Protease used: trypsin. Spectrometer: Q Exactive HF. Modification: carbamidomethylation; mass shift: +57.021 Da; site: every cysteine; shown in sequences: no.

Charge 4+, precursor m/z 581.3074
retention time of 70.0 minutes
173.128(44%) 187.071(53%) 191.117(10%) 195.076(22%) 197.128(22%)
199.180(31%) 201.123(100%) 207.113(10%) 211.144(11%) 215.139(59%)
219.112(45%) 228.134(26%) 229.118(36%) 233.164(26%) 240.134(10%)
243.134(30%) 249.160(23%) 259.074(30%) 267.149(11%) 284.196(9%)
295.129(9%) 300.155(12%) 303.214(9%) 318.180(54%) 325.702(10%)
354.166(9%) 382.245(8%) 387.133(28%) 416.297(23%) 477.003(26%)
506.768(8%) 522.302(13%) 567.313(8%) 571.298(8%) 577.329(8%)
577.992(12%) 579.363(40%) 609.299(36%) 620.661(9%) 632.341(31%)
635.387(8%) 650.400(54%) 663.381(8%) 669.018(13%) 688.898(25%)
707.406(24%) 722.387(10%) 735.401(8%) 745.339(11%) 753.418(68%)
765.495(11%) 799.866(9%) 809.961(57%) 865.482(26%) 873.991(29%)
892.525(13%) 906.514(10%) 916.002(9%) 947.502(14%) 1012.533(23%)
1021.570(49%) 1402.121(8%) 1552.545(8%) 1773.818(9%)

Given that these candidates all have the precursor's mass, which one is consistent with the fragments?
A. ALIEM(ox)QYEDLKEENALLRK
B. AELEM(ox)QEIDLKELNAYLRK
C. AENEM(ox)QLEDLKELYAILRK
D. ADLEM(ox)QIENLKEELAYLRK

Answer: D (ADLEM(ox)QIENLKEELAYLRK).

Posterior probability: 99%
Peak assignments:
y12++: 753.418
y13++: 809.961
y5: 650.400
b2: 187.071
y8: 1021.570
y4: 579.363
y14++: 873.991
y14-NH3++: 865.482
y11++: 688.898
y3: 416.297
y15++: 947.502
y7: 892.525
b3: 300.155
y5++: 325.702
y2: 303.214
y6++: 382.245